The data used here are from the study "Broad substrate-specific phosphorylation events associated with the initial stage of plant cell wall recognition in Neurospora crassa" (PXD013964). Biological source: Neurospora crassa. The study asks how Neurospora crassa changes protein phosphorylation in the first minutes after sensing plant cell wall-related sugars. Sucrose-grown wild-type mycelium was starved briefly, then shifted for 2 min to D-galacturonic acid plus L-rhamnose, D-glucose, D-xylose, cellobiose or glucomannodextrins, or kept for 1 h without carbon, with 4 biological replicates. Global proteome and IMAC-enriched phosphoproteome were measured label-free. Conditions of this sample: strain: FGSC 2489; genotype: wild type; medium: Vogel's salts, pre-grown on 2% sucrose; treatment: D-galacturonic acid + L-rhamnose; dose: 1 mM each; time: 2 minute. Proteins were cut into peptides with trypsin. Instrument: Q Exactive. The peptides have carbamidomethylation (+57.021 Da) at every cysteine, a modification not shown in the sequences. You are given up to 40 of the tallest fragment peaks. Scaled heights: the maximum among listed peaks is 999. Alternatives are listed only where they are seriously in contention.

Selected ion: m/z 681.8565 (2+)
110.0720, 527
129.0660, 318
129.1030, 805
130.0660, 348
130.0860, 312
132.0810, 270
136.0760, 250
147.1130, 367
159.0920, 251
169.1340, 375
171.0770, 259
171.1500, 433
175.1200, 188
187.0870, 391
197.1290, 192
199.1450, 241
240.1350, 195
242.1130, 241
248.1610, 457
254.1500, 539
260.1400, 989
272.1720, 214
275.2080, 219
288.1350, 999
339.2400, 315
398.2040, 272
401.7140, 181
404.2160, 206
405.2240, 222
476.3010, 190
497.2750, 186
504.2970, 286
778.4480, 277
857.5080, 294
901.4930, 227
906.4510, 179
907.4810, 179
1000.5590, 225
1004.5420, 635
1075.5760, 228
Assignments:
| m/z | ion |
|---|---|
| 129.1030 | y1-H2O |
| 130.0860 | y1-NH3 |
| 147.1130 | y1 |
| 159.0920 | immonium W |
| 260.1400 | a2 |
| 275.2080 | y2 |
| 288.1350 | b2 |
| 778.4480 | y7 |
| 907.4810 | y8 |
| 1004.5420 | y9 |
| 1075.5760 | y10 |
Putative peptide: TWAPEGVAFEKK
Estimated confidence: confident, 99%
Competing matches: none close
Molecular formula: C64H95N15O18
Calculated monoisotopic mass: 1361.6980 Da
Precursor mass error: +0.4 ppm
Explained intensity: 39%
Backbone bonds with an ion: 6 of 11
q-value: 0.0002
Species: Neurospora crassa
Observed mass: 1361.698 Da